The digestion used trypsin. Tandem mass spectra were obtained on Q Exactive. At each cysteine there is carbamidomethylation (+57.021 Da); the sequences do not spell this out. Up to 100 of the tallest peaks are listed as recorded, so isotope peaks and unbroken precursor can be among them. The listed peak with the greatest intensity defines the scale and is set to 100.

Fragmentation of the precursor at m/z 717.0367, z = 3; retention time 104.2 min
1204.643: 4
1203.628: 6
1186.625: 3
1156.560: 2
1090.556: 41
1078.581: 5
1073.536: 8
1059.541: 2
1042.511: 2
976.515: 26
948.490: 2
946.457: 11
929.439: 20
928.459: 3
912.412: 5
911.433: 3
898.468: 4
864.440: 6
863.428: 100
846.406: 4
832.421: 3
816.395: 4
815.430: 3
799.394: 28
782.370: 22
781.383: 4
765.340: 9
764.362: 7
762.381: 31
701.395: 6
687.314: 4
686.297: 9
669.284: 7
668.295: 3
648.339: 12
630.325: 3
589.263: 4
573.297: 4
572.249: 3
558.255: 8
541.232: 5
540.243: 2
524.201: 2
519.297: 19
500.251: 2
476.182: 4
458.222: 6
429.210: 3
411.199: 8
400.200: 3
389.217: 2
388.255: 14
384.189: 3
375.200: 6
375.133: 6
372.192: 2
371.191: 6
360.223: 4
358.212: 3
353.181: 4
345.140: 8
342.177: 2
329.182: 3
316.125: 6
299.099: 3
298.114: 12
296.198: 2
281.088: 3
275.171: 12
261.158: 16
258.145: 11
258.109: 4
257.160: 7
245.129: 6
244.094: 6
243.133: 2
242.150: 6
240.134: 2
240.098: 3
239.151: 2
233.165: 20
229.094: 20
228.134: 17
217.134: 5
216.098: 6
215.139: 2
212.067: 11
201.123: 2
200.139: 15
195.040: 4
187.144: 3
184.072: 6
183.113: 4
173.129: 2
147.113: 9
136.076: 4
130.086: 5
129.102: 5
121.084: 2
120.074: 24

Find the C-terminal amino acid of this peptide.
Lysine, i.e. K.

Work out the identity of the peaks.
129.102: y1-H2O, 130.086: y1-NH3, 147.113: y1, 173.129: int. SL-CO, 183.113: int. SL-H2O, 187.144: int. IT-CO, 200.139: int. IN-CO, 201.123: int. SL, 212.067: b2-NH3, 215.139: int. IT, 216.098: int. TN, 228.134: int. IN, 229.094: b2, 233.165: int. LF-CO, 240.098: int. EQ-H2O, 242.150: int. QL, 243.133: int. LE, 244.094: int. NE, 257.160: y2-H2O, 258.109: int. EQ, 258.145: y2-NH3, 261.158: int. LF, 275.171: y2, 298.114: b3-H2O, 299.099: b3-NH3, 316.125: b3, 329.182: int. NIT, 345.140: int. TNE, 353.181: int. LEQ-H2O, 371.191: int. LEQ, 372.192: int. LEQ iso1, 375.133: int. NEM, 375.200: int. FIN, 388.255: y3, 389.217: int. QLF, 411.199: b4-H2O, 429.210: b4, 458.222: int. SLEQ, 476.182: int. TNEM, 519.297: y4, 540.243: b5-H2O, 558.255: b5, 630.325: y5-H2O, 648.339: y5, 668.295: b6-H2O, 669.284: b6-NH3, 762.381: y6, 781.383: b7-H2O, 782.370: b7-NH3, 799.394: b7, 846.406: y7-NH3, 863.428: y7, 928.459: b8-H2O, 929.439: b8-NH3, 946.457: b8, 976.515: y8, 1042.511: b9-NH3, 1059.541: b9, 1073.536: y9-NH3, 1090.556: y9, 1156.560: b10-NH3

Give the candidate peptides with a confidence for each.
NNSLEQLFINITNEMLQK
Chance of being right: 99%

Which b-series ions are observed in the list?
b2, b3, b4, b5, b7, b8 and b9.

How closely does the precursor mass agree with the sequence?
m/z calculated: 717.0368. Resulting error: -0.1 ppm.